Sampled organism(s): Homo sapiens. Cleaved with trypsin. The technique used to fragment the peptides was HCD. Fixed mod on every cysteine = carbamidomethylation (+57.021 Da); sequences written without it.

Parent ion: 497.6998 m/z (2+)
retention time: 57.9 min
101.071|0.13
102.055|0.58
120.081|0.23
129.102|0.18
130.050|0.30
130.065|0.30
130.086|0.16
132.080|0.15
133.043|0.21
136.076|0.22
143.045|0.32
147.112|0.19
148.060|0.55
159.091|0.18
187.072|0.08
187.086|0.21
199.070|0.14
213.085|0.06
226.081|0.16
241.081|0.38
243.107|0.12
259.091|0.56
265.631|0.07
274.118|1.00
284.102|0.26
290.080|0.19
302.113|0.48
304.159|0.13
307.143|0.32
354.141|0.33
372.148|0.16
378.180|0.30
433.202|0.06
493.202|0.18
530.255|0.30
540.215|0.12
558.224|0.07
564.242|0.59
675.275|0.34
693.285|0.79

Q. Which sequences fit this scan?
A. DWEAN(+0.98)ACK
Certainty: 99%

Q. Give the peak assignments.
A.
147.112  y1 +K
307.143  y2 +C
378.180  y3 +A
493.202  y4 +N(+0.98)
564.242  y5 +A
693.285  y6 +E
302.113  b2 +DW
129.102  y1-18
130.086  y1-17
675.275  y6-18
284.102  b2-18
274.118  a2
187.072  internal AN(+0.98)
102.055  imm(E)
133.043  imm(C(cam))
159.091  imm(W)

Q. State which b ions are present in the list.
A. b2.

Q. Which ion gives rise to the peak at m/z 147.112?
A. Peak m/z 147.112 -> y1: the last residue (K), charge 1+.